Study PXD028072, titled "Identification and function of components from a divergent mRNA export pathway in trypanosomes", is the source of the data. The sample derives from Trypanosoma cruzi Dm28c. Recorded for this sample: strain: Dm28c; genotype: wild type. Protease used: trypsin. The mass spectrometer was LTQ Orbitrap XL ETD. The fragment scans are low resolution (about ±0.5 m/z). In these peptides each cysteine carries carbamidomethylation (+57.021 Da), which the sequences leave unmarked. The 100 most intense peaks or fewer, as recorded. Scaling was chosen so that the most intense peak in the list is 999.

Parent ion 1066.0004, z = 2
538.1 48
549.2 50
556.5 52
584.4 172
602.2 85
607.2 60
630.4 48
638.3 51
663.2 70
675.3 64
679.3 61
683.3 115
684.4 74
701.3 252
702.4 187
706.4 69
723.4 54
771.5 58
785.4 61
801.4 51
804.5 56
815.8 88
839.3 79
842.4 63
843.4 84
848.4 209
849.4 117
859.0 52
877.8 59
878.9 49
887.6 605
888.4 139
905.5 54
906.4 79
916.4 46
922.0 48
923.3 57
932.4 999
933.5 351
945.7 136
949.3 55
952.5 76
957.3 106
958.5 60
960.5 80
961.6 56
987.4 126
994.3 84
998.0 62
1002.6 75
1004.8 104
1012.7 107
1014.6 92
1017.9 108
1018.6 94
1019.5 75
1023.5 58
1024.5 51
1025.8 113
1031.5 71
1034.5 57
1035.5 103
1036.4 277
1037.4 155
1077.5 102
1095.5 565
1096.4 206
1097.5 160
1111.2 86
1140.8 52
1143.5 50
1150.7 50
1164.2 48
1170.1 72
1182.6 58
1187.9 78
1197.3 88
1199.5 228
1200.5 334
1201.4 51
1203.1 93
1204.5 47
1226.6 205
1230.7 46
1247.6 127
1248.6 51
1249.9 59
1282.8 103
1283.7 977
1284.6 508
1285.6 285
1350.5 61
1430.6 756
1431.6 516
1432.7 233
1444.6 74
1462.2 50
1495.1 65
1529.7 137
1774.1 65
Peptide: ELDPFVFGMYPETEELSK
Estimated confidence: 0.99
Chemical formula: C98H143N19O32S; Monoisotopic mass: 2129.9867 Da; Mass error: -0.2 ppm; Backbone bonds with an ion: 8 of 17; From protein: Large ribosomal subunit protein uL4m (TCDM_00730, V5BRW7); Protein positions: 129-146; Protein's organism: Trypanosoma cruzi; Residues whose order the peaks leave open: E1-D3, P4-F5, P11-E12, T13-K18
Peak assignments:
y(6)+ 706.4
y(8)+ 932.4
y(9)+ 1095.5
y(10)+ 1226.6
y(11)+ 1283.7
y(12)+ 1430.6
y(13)+ 1529.7
y(15)++ 887.6
b(5)+ 602.2
b(6)+ 701.3
b(7)+ 848.4
b(8)+ 905.5
b(9)+ 1036.4
b(10)+ 1199.5
y(9)-H2O+ 1077.5
b(5)-H2O+ 584.4
b(6)-H2O+ 683.3
b(7)+ 13C 849.4
y(8)+ 13C 933.5
b(9)+ 13C 1037.4
y(9)+ 13C 1096.4
y(11)+ 13C 1284.6
y(12)+ 13C 1431.6